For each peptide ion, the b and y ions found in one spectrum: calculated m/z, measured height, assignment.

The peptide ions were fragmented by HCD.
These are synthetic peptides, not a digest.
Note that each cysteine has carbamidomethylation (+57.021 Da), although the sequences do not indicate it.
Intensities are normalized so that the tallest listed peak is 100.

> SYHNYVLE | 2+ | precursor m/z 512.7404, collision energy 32
(148.060) 91 <y1>
(261.145) 60 <y2>
(333.138) 3 <b5++>
(360.213) 2 <y3>
(388.162) 25 <b3>
(469.224) 2 <y7++>
(502.204) 50 <b4>
(665.268) 100 <b5>
(764.336) 69 <b6>
(877.420) 8 <b7>

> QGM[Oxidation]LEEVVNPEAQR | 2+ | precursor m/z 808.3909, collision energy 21
(175.119) 6 <y1>
(303.178) 6 <y2>
(333.123) 19 <b3>
(374.215) 12 <y3>
(446.207) 12 <b4>
(575.249) 19 <b5>
(600.310) 100 <y5>
(704.292) 12 <b6>
(714.353) 100 <y6>
(715.851) 6 <y12++>
(803.360) 25 <b7>
(813.421) 75 <y7>
(902.429) 25 <b8>
(912.490) 38 <y8>
(1016.472) 25 <b9>
(1041.532) 44 <y9>
(1170.575) 25 <y10>
(1283.659) 12 <y11>

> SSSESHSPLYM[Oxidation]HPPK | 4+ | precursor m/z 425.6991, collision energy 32
(147.113) 12 <y1>
(171.113) 2 <y3++>
(175.071) 23 <b2>
(239.642) 2 <y4++>
(244.166) 30 <y2>
(308.122) 2 <b6++>
(333.509) 1 <y8+++>
(341.218) 100 <y3>
(394.692) 2 <y6++>
(408.206) 1 <y10+++>
(437.217) 4 <y11+++>
(451.234) 2 <y7++>
(478.277) 8 <y4>
(499.760) 7 <y8++>
(509.242) 4 <y13+++>
(538.252) 1 <y14+++>
(543.276) 7 <y9++>
(611.805) 4 <y10++>
(615.237) 5 <b6>
(625.313) 6 <y5>
(655.322) 4 <y11++>
(719.843) 2 <y12++>
(763.359) 2 <y13++>
(788.376) 11 <y6>
(998.513) 8 <y8>
(1085.545) 4 <y9>

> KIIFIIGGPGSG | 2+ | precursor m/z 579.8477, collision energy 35
(163.071) 46 <y2>
(220.093) 3 <y3>
(242.186) 14 <b2>
(317.146) 100 <y4>
(355.270) 33 <b3>
(364.757) 2 <b6++>
(374.167) 36 <y5>
(393.268) 5 <b7++>
(421.779) 3 <b8++>
(431.188) 37 <y6>
(470.305) 1 <b9++>
(502.339) 19 <b4>
(544.273) 34 <y7>
(615.423) 39 <b5>
(657.357) 4 <y8>
(728.507) 16 <b6>
(785.528) 4 <b7>
(804.425) 2 <y9>
(842.550) 24 <b8>
(996.624) 8 <b10>

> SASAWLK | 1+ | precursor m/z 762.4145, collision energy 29
(147.113) 10 <y1>
(159.076) 6 <b2>
(246.108) 7 <b3>
(260.197) 37 <y2>
(317.146) 38 <b4>
(446.276) 90 <y3>
(503.225) 100 <b5>
(517.313) 12 <y4>
(604.345) 33 <y5>
(616.309) 68 <b6>

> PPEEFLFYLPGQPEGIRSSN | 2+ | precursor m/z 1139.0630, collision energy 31
(195.113) 5 <b2>
(324.155) 18 <b3>
(453.198) 37 <b4>
(463.226) 3 <y4>
(600.266) 26 <b5>
(633.331) 11 <y6>
(713.350) 32 <b6>
(859.427) 24 <y8>
(860.419) 32 <b7>
(1023.482) 21 <b8>
(1044.507) 5 <y10>
(1073.036) 3 <b19++>
(1136.566) 26 <b9>
(1141.560) 100 <y11>
(1254.644) 29 <y12>
(1417.707) 21 <y13>
(1418.699) 18 <b12>
(1564.775) 13 <y14>
(1677.859) 5 <y15>

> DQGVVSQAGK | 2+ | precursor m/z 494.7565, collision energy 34
(147.113) 10 <y1>
(204.134) 15 <y2>
(244.093) 65 <b2>
(275.171) 26 <y3>
(295.169) 1 <y6++>
(301.114) 47 <b3>
(400.183) 7 <b4>
(403.230) 11 <y4>
(490.262) 58 <y5>
(589.330) 91 <y6>
(688.399) 14 <y7>
(745.420) 100 <y8>

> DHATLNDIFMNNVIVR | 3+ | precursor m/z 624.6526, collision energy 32
(175.119) 27 <y1>
(253.093) 25 <b2>
(274.187) 16 <y2>
(324.130) 24 <b3>
(326.656) 4 <b6++>
(384.170) 13 <b7++>
(387.271) 33 <y3>
(423.237) 3 <y7++>
(425.178) 25 <b4>
(440.712) 2 <b8++>
(486.340) 18 <y4>
(496.771) 3 <y8++>
(514.246) 2 <b9++>
(538.262) 15 <b5>
(600.383) 23 <y5>
(652.305) 15 <b6>
(693.809) 3 <b12++>
(714.426) 69 <y6>
(743.343) 1 <b13++>
(767.332) 100 <b7>
(845.466) 53 <y7>
(880.416) 34 <b8>
(992.535) 56 <y8>
(1027.484) 12 <b9>
(1158.525) 1 <b10>

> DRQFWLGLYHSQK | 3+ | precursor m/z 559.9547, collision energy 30
(147.113) 20 <y1>
(250.135) 8 <y4++>
(272.135) 2 <b2>
(275.171) 3 <y2>
(331.666) 16 <y5++>
(362.203) 20 <y3>
(367.174) 34 <b5++>
(388.208) 10 <y6++>
(400.194) 9 <b3>
(416.719) 27 <y7++>
(423.716) 6 <b6++>
(452.227) 7 <b7++>
(473.261) 11 <y8++>
(499.262) 34 <y4>
(508.769) 2 <b8++>
(547.262) 75 <b4>
(658.830) 5 <b10++>
(662.326) 43 <y5>
(702.346) 4 <b11++>
(733.342) 89 <b5>
(766.376) 6 <b12++>
(775.410) 19 <y6>
(832.431) 100 <y7>
(846.426) 16 <b6>
(903.447) 34 <b7>
(945.515) 26 <y8>
(1016.531) 12 <b8>
(1179.595) 8 <b9>

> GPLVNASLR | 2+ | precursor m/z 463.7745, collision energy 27
(155.081) 51 <b2>
(175.119) 4 <y1>
(268.166) 44 <b3>
(288.203) 2 <y2>
(367.234) 9 <b4>
(375.235) 9 <y3>
(435.264) 16 <y8++>
(446.272) 19 <y4>
(481.277) 1 <b5>
(560.315) 100 <y5>
(659.383) 75 <y6>
(772.468) 35 <y7>

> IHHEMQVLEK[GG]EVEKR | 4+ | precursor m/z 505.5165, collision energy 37
(175.119) 61 <y1>
(251.150) 29 <b2>
(259.130) 18 <b4++>
(303.214) 80 <y2>
(324.650) 11 <b5++>
(388.209) 44 <b3>
(388.679) 32 <b6++>
(432.257) 52 <y3>
(451.756) 40 <y6++>
(516.278) 29 <y7++>
(517.252) 57 <b4>
(531.325) 54 <y4>
(572.820) 63 <y8++>
(622.354) 19 <y9++>
(648.292) 43 <b5>
(660.367) 100 <y5>
(776.351) 30 <b6>
(902.505) 50 <y6>
(1031.548) 46 <y7>
(1144.632) 22 <y8>